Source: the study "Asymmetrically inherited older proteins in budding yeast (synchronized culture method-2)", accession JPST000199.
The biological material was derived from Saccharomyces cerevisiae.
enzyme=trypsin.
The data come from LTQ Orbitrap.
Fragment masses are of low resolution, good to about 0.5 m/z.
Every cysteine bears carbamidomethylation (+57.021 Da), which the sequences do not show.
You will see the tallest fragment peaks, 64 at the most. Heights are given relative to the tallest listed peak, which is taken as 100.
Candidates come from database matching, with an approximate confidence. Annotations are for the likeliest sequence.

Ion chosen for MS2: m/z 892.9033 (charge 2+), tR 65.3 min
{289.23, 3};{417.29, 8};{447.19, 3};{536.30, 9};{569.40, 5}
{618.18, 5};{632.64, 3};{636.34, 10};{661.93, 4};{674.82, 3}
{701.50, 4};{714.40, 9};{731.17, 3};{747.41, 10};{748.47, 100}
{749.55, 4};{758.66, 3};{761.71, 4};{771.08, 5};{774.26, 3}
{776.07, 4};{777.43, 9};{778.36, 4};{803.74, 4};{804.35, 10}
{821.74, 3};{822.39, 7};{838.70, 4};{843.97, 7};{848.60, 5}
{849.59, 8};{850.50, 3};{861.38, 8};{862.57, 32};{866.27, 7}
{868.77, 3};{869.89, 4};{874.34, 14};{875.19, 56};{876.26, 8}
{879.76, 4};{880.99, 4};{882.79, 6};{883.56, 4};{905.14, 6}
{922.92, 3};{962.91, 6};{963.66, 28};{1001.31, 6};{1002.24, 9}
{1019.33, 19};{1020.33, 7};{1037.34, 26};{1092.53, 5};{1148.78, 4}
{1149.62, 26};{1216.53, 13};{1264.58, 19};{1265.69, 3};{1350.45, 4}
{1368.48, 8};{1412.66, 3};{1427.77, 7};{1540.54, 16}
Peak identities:
536.30	y4+
748.47	y6+
862.57	y7+
963.66	y8+
1092.53	y9+
1149.62	y10+
1264.58	y11+
1427.77	y12+
714.40	y12++
1540.54	y13+
771.08	y13++
636.34	b5+
822.39	b7+
1037.34	b9+
618.18	b5-H2O+
804.35	b7-H2O+
1019.33	b9-H2O+
749.55	y6+ M+1
1265.69	y11+ M+1
Candidate: EDIYDGETNPDLQNR[+6.0201]
Certainty: 99%
Not ruled out: -
Modified residues: a heavy SILAC label on R15
Elemental formula: C67[13C]6H111N21O31
Theoretical neutral mass: 1783.7956 Da
Mass error: -2.0 ppm
Explained intensity: 54%
Cleavages seen: 9 of 14
From protein: Altered inheritance of mitochondria protein 9, mitochondrial (AIM9, P40053)
Protein positions: 291-305
Species: Saccharomyces cerevisiae